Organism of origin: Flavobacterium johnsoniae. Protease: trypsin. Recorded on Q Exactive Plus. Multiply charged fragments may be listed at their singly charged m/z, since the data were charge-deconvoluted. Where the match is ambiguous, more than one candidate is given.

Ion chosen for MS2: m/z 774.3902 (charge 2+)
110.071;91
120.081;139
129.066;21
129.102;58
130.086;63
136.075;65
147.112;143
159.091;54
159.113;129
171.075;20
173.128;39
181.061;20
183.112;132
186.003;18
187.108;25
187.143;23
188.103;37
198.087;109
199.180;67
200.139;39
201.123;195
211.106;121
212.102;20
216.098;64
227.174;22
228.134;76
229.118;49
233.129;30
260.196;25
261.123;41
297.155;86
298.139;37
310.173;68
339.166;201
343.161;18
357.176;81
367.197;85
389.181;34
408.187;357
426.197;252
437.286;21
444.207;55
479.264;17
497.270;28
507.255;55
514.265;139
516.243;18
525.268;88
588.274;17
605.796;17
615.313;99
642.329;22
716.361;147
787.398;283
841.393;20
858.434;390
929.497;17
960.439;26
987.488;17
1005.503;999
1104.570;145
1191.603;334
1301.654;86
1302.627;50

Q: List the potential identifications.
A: EVQSVFAATTFGYK
P(correct): 99%

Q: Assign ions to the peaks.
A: 147.112 = y1; 310.173 = y2; 367.197 = y3; 514.265 = y4; 615.313 = y5; 716.361 = y6; 787.398 = y7; 858.434 = y8; 1005.503 = y9; 1104.570 = y10; 1191.603 = y11; 229.118 = b2; 357.176 = b3; 444.207 = b4; 129.102 = y1-H2O; 130.086 = y1-NH3; 987.488 = y9-H2O; 1301.654 = y12-H2O; 1302.627 = y12-NH3; 211.106 = b2-H2O; 339.166 = b3-H2O; 426.197 = b4-H2O; 525.268 = b5-H2O; 201.123 = a2; 159.113 = internal-SV-CO; 187.108 = internal-SV; 188.103 = internal-QS-CO; 198.087 = internal-QS-H2O; 200.139 = internal-VQ-CO; 216.098 = internal-QS; 228.134 = internal-VQ; 120.081 = F immonium; 136.075 = Y immonium

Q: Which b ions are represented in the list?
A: b2, b3 and b4.

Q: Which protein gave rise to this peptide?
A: TonB-linked outer membrane protein, SusC/RagA family (SAMN05444388_10228, A0A1M5IBV6), residues 573 to 586.